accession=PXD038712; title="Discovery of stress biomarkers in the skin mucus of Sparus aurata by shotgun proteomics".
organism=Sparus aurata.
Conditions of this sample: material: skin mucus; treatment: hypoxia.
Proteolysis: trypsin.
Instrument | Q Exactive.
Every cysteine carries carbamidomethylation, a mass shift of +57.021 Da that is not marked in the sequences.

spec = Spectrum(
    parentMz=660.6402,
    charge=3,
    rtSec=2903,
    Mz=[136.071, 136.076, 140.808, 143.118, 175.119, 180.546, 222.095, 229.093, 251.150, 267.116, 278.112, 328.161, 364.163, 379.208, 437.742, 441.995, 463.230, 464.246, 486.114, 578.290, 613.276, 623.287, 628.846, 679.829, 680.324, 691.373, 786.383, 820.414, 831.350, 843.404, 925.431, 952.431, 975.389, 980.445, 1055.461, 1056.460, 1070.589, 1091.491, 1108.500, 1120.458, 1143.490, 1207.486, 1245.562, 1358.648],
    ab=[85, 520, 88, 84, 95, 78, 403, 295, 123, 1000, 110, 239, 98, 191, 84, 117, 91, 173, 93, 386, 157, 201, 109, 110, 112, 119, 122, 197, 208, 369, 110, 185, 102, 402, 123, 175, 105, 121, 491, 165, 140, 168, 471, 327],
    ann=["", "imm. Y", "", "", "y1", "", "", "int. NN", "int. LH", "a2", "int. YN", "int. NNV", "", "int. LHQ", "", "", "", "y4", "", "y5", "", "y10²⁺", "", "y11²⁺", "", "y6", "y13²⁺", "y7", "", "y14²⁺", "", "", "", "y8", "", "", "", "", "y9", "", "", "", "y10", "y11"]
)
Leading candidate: MYNNVLHQCEINSTTR (0.99)
Modifications: only the fixed ones; Precursor mass error: -0.1 ppm; Bonds covered: 11 of 15; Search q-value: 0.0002; Source protein: Plakophilin 3a (PKP3, A0A671U3G5); Order not shown by the fragments: M1-Y2, N4-V5, S13-T15